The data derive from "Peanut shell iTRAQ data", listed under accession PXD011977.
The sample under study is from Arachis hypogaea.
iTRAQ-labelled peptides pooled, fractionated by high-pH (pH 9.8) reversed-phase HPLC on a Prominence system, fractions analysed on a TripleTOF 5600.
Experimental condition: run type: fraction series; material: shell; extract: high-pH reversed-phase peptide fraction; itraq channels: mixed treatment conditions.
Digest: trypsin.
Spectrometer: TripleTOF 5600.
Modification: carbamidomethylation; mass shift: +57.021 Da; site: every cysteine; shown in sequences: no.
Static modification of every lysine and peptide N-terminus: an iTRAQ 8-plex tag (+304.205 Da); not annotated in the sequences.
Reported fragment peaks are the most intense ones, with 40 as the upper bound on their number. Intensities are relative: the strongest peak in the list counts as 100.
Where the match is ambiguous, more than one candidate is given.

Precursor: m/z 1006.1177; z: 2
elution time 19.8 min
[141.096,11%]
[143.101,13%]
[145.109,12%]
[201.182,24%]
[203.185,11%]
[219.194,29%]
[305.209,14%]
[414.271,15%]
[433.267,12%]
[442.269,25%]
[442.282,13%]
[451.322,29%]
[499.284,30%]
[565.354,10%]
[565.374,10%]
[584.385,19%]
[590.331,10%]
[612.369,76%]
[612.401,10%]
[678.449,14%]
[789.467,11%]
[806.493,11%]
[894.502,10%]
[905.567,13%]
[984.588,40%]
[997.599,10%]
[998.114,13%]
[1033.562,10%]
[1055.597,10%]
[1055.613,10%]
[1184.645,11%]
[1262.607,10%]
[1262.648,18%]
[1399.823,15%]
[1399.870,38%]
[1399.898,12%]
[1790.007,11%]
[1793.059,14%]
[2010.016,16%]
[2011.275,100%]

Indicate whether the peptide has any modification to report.
None to report.

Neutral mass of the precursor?
The calculation (m/z − 1.00728) × 2 returns 2010.221 Da.

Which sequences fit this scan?
HGLPANIVVQLNK (0.99)

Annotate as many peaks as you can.
305.209 (cleaved tag), 414.271 (a1), 442.269 (b1), 451.322 (y1), 499.284 (b2), 565.354 (y2), 584.385 (a3), 612.369 (b3), 678.449 (y3), 789.467 (y4-NH3), 806.493 (y4), 894.502 (b6), 905.567 (y5), 997.599 (precursor-NH3++), 1399.870 (y10)